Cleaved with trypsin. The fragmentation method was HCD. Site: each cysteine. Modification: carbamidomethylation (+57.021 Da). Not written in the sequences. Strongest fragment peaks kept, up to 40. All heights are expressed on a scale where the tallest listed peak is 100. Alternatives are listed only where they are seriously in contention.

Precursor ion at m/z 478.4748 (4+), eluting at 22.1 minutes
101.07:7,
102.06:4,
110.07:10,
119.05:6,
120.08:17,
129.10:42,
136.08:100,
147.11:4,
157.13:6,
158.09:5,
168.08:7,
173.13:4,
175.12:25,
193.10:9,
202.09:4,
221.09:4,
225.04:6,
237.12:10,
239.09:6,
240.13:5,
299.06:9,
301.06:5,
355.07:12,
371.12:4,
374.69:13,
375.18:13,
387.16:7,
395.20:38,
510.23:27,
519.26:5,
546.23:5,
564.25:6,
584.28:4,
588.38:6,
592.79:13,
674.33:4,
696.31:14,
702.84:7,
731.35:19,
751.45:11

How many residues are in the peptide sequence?
A total of 16 residues.

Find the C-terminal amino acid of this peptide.
Arginine (R).

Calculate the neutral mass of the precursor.
1909.870 Da, where the mass equals 4 times (m/z − 1.00728).

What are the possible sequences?
QGTYGGYFRDQKDGYR (confidence 0.99)

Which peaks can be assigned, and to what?
101.07 = a1+, 120.08 = immonium F, 136.08 = immonium Y, 158.09 = a2+, 168.08 = b2-H2O+, 175.12 = y1+, 374.69 = y6-H2O++, 375.18 = y6-NH3++, 395.20 = y3+, 510.23 = y4+, 519.26 = y8++, 546.23 = b6-H2O+, 564.25 = b6+, 584.28 = y9-NH3++, 592.79 = y9++, 674.33 = y10++, 702.84 = y11++, 731.35 = y12++

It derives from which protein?
Eukaryotic translation initiation factor 3 subunit C-like protein (EIF3CL, B5ME19), residues 879 to 894 (other genes whose proteins hold it: 1).

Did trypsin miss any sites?
Yes, 2; the enzyme did not cut after R9 and K12.

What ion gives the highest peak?
m/z: 136.08 | Ion: immonium Y | Description: the immonium ion of tyrosine

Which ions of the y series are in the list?
y1, y3, y4, y8, y9, y10, y11 and y12.